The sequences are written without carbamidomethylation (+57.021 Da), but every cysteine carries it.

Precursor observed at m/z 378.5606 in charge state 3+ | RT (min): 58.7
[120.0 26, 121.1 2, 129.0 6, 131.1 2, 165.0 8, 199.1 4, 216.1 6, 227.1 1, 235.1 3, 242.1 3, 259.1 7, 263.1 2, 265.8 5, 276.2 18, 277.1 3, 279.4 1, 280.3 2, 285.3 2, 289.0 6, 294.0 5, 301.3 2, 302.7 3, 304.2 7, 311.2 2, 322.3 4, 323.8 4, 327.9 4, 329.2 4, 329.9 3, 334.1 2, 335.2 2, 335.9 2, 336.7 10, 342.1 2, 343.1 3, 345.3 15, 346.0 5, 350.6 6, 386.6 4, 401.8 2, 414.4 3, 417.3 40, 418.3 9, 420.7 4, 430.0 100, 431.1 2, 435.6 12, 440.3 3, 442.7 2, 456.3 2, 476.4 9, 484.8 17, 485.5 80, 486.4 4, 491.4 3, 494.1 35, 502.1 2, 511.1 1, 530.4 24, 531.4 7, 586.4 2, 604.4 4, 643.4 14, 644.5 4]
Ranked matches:
- FQSKLLIRE (0.99)
PTMs: none
Chemical formula: C52H88N14O14
Intensity explained: 59%
Bond coverage: 5 of 8
Protein match: Uncharacterized protein C713.09 (SPBC713.09, Q9C1W6)
Position in protein: 208-216
Protein's organism: Schizosaccharomyces pombe
Peak labels: 430.0: y(7)²⁺; 417.3: y(3); 494.1: y(8)²⁺ or b(8)²⁺; 120.0: immonium F; 530.4: y(4); 276.2: b(2); 484.8: b(8)-H2O²⁺ or y(8)-H2O²⁺; 345.3: b(3)-H2O; 643.4: y(5); 418.3: y(3) 13C; 304.2: y(2); 531.4: y(4) 13C; 259.1: b(2)-NH3; 265.8: y(4)²⁺; 644.5: y(5) 13C; 322.3: y(5)²⁺; 604.4: b(5); 302.7: b(5)²⁺; 491.4: b(4)

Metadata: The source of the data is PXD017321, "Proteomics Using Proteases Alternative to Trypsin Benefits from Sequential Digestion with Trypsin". The biological material was derived from Schizosaccharomyces pombe OY26. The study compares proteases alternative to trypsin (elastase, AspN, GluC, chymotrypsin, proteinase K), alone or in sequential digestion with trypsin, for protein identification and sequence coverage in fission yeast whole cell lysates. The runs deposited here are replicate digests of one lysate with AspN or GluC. Recorded for this sample: strain: oy26; material: whole cell lysate; extract: in-gel digest with GluC. Cleavage enzyme: Glu-C. Instrument and fragmentation method: LTQ Orbitrap Elite, CID. Fragment masses are of low resolution, good to about 0.5 m/z.